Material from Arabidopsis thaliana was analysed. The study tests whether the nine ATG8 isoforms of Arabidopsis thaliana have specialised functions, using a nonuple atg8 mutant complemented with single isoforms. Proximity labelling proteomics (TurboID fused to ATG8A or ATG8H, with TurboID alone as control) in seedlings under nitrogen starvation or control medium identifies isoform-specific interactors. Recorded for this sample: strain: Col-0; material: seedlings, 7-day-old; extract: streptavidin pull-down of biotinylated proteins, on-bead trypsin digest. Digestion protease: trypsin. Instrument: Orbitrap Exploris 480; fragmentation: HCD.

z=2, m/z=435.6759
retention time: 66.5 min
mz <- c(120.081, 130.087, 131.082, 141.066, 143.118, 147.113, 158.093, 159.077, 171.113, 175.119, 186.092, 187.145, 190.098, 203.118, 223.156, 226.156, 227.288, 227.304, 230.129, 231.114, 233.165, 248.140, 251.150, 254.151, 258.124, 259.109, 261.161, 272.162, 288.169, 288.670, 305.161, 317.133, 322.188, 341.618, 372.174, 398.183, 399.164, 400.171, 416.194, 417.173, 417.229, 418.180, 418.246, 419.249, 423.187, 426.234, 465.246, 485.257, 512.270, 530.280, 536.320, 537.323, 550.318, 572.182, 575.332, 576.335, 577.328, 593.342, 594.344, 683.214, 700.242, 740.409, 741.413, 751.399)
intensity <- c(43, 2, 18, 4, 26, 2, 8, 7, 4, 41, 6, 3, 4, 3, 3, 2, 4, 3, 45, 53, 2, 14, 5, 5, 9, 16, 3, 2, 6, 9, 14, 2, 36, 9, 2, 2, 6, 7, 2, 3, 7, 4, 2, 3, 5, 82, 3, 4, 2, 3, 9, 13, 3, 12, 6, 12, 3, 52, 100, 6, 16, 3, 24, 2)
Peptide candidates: {"GLQC[+45.9877]C[+45.9877]VR": "highly likely, 90%"}
Elemental formula: C32H59N11O9S4 | Error: -0.9 ppm | Explained intensity: 14% | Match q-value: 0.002 | Observed mass: 869.337 Da | Order not fixed by the main ion series: G1-L2, C5-V6
Peak identities: a2 at 143.118, y1-17 at 158.093, b2 at 171.113, y1 at 175.119, y3 at 423.187, y4 at 572.182, y5-17 at 683.214, y5 at 700.242